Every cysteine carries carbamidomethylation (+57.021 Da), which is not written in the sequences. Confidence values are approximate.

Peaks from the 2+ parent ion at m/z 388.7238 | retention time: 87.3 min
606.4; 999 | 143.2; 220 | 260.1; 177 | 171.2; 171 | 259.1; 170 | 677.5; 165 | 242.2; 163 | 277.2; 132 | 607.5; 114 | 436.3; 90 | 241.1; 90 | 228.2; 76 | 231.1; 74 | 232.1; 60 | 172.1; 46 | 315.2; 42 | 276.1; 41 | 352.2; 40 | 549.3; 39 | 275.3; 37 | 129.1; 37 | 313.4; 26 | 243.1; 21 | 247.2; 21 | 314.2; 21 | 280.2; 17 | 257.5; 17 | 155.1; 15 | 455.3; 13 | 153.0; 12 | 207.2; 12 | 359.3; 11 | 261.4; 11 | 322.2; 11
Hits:
1. VAGLNFR | secure
Monoisotopic mass: 775.4341 Da | Precursor error: -1.3 ppm | Cleavages seen: 5 of 6 | Species: Homo sapiens | Measured neutral mass: 775.433 Da | Specificity: one end was not made by the enzyme | Residues whose order the peaks leave open: F6-R7
Marked peaks: 143.2 is a2, 171.2 is b2, 228.2 is b3, 275.3 is y4++, 436.3 is y3, 455.3 is b5, 549.3 is y4, 606.4 is y5, 607.5 is y5 isotope, 677.5 is y6

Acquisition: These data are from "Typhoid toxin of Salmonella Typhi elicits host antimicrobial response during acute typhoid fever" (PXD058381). Species sampled: Homo sapiens. Recorded for this sample: material: blood plasma, immunodepleted of 14 abundant proteins. Protease used: trypsin. Mass spectrometer: LTQ Orbitrap Elite. Fragmentation method: CID. The fragment scans are low resolution (about ±0.5 m/z).